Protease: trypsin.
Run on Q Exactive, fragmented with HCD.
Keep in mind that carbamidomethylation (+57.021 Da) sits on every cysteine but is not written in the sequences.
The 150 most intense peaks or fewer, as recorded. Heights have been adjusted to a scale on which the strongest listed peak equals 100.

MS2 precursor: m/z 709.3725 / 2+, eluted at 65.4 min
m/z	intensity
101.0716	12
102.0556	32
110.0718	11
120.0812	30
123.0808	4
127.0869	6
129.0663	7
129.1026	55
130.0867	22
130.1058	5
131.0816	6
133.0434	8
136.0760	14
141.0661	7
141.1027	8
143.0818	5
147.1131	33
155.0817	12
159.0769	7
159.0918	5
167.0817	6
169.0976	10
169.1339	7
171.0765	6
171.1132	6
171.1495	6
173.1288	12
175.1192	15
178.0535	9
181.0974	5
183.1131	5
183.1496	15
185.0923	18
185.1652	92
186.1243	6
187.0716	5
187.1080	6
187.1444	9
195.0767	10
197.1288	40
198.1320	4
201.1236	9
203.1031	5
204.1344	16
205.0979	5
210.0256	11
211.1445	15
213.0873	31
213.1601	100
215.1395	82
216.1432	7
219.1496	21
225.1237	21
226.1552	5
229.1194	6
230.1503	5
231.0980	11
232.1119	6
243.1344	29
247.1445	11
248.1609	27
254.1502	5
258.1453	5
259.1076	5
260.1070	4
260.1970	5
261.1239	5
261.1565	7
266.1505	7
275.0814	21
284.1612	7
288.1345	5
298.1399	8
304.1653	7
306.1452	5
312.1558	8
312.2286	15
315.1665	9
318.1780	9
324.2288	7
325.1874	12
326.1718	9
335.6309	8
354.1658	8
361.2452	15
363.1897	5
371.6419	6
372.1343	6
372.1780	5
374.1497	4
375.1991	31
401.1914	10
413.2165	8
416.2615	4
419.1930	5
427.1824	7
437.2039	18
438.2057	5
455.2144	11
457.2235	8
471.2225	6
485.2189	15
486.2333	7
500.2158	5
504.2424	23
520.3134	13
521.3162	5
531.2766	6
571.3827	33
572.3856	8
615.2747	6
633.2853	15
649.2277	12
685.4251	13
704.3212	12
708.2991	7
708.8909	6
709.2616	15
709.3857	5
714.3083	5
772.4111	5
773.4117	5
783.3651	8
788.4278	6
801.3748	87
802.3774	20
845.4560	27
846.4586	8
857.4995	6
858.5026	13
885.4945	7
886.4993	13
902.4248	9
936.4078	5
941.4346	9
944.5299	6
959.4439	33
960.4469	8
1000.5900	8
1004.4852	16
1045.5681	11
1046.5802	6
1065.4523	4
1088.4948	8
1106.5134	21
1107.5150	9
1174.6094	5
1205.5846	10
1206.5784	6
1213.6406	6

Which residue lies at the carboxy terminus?
Lysine [K].

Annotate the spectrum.
Imm-E at 102.0556, Imm-F at 120.0812, y1-H2O at 129.1026, y1-NH3 at 130.0867, y1-H2O isotope at 130.1058, y1 at 147.1131, a2 at 185.1652, y2-H2O at 186.1243, y2-NH3 at 187.1080, y2 at 204.1344, b2 at 213.1601, y3 at 261.1565, FGT-H2O internal at 288.1345, PAE internal at 298.1399, VFG internal at 304.1653, FGT internal at 306.1452, b3 at 312.2286, y4 at 318.1780, y5 at 375.1991, y9^2 at 401.1914, PAEE internal at 427.1824, y11-H2O^2 at 471.2225, y6-H2O at 486.2333, y6 at 504.2424, y7-H2O at 615.2747, y7 at 633.2853, y8 at 704.3212, y9-H2O at 783.3651, y9 at 801.3748, y9 isotope at 802.3774, y10 at 902.4248, y11-H2O at 941.4346, y11 at 959.4439, y11 isotope at 960.4469, y12-H2O at 1088.4948, y12 at 1106.5134, y12 isotope at 1107.5150, y13 at 1205.5846, y13 isotope at 1206.5784

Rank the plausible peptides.
IVVFGTPAEEGGGGK
Estimated confidence: firm

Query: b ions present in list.
b2 and b3.

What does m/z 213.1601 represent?
At m/z 213.1601: b2, corresponding to the first 2 residues (IV), charge 1+.

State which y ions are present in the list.
y1, y2, y3, y4, y5, y6, y7, y8, y9, y10, y11, y12 and y13.